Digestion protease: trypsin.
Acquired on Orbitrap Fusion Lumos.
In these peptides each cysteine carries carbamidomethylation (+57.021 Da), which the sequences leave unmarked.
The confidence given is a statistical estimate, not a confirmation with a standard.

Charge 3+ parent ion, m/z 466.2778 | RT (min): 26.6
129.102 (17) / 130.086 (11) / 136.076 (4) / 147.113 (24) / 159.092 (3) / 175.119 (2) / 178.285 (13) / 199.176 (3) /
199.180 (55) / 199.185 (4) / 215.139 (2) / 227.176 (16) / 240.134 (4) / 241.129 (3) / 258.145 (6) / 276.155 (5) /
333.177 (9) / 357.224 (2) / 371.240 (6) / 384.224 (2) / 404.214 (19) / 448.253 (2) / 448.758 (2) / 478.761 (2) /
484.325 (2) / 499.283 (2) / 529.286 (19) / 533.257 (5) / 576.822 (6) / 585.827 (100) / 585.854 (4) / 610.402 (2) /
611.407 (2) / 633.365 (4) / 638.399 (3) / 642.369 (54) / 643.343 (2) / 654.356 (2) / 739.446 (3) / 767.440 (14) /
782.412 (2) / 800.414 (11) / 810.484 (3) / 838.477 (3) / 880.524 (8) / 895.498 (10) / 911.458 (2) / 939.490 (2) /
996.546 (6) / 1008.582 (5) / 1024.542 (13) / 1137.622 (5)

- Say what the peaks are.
  y1 +K = 147.113, y2 +E = 276.155, y3 +G = 333.177, y4 +A = 404.214, y5 +E = 533.257, y8 +PAV = 800.414, y9(2+) +R = 478.761, y10(2+) +T = 529.286, y11(2+) +L = 585.827, y12(2+) +L = 642.369, b2 +IL = 227.176, y1-H2O = 129.102, y1-NH3 = 130.086, y2-H2O = 258.145, y9-NH3 = 939.490, y11-H2O(2+) = 576.822, y12-H2O(2+) = 633.365, a2 = 199.180, internal LT = 215.139, internal LTR = 371.240, internal LLTR = 484.325

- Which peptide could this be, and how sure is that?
  ILLTRPAVEAGEK
Probability correct: 99%
Close rivals: -

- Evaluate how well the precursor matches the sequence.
  m/z (calc) = 466.2768; error = +2.1 ppm.

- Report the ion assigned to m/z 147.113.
  Peak at m/z 147.113, assigned y1: the last residue (K), charge 1+.

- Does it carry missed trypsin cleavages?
  Count: 0.

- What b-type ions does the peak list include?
  b2.